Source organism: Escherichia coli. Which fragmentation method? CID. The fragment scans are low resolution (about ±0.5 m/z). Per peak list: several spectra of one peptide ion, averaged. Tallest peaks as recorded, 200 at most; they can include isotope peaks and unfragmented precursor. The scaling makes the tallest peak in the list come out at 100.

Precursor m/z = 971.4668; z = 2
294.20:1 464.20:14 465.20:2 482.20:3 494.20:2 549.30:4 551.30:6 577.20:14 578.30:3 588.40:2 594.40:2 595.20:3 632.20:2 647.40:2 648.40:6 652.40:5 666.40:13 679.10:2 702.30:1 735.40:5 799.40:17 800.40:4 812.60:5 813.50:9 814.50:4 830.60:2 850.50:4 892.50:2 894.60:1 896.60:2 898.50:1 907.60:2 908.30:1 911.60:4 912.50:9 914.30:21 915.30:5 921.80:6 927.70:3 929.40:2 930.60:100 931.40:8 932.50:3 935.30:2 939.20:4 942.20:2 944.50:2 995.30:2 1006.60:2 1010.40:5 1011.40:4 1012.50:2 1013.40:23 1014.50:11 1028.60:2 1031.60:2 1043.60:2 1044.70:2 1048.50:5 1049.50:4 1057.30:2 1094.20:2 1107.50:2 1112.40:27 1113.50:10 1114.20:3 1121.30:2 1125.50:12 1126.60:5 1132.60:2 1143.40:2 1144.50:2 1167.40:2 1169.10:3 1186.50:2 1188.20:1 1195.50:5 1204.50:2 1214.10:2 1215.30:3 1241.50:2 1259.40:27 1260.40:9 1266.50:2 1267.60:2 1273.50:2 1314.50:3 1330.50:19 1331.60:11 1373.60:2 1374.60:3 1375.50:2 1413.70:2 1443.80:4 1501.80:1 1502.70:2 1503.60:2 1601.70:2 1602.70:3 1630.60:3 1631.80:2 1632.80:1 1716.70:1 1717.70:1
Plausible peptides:
1. QPDGTIAFVVDFTGAEM[+15.9949]K, 0.99
Elemental formula: C86H132N20O29S
Monoisotopic mass: 1940.9190 Da
Intensity explained: 47%
Cleavages seen: 12 of 17
Organism: Escherichia coli
Residues the ladder does not order: P2-D3, G4-T5, A15-K18
Fragment assignments:
- 494.20: y4
- 551.30: y5
- 652.40: y6
- 799.40: y7
- 914.30: y8
- 1013.40: y9
- 1112.40: y10
- 1259.40: y11
- 1330.50: y12
- 1443.80: y13
- 1601.70: y15
- 907.60: y17^2
- 929.40: b9
- 1028.60: b10
- 1143.40: b11
- 995.30: y9-H2O
- 482.20: b5-NH3
- 594.40: b6-H2O
- 595.20: b6-NH3
- 813.50: b8-NH3
- 912.50: b9-NH3
- 1010.40: b10-H2O
- 1125.50: b11-H2O
- 1273.50: b12-NH3
- 1373.60: b13-H2O
- 1374.60: b13-NH3
- 1630.60: b16-H2O
- 800.40: y7 M+1
- 814.50: b8-NH3 M+1
- 915.30: y8 M+1
- 1014.50: y9 M+1
- 1113.50: y10 M+1
- 1260.40: y11 M+1
- 1331.60: y12 M+1
- 1375.50: b13-NH3 M+1